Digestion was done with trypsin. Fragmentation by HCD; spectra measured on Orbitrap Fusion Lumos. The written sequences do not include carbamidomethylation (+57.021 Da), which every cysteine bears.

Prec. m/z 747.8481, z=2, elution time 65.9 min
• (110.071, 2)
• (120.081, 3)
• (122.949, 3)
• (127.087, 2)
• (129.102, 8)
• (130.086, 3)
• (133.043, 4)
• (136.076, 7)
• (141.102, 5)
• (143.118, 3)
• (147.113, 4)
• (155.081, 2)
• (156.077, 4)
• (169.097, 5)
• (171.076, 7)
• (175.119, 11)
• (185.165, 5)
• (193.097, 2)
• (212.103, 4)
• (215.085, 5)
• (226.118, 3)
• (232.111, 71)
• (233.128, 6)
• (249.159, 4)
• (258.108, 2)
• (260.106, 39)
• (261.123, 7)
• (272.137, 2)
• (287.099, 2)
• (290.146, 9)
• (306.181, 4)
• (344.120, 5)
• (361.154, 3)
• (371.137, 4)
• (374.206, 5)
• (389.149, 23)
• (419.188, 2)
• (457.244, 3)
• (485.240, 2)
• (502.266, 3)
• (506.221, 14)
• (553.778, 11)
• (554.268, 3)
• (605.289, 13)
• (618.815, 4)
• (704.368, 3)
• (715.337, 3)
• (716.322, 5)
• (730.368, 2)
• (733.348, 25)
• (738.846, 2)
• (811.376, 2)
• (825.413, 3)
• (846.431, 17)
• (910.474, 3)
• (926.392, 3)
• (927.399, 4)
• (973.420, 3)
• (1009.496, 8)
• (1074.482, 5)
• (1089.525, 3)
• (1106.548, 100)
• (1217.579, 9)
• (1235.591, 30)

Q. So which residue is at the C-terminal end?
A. Residue: arginine (R).

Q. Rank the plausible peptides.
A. CVEPYIQVSEN(deam)R (prob. 99%)

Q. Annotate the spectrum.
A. 133.04: a1; 136.08: imm Y; 175.12: y1; 232.11: a2; 233.13: internal PY-CO; 260.11: b2; 261.12: internal PY; 272.14: y2-H2O; 290.15: y2; 361.15: a3; 371.14: b3-H2O; 374.21: internal PYI; 389.15: b3; 419.19: y3; 502.27: internal PYIQ; 506.22: y4; 553.78: y9(2+); 605.29: y5; 715.34: y6-H2O; 716.32: y6-NH3; 733.35: y6; 738.85: precursor-H2O(2+); 846.43: y7; 1009.50: y8; 1089.53: y9-NH3; 1106.55: y9; 1217.58: y10-H2O; 1235.59: y10

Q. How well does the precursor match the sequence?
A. The computed m/z is 747.8483; the error is therefore -0.3 ppm.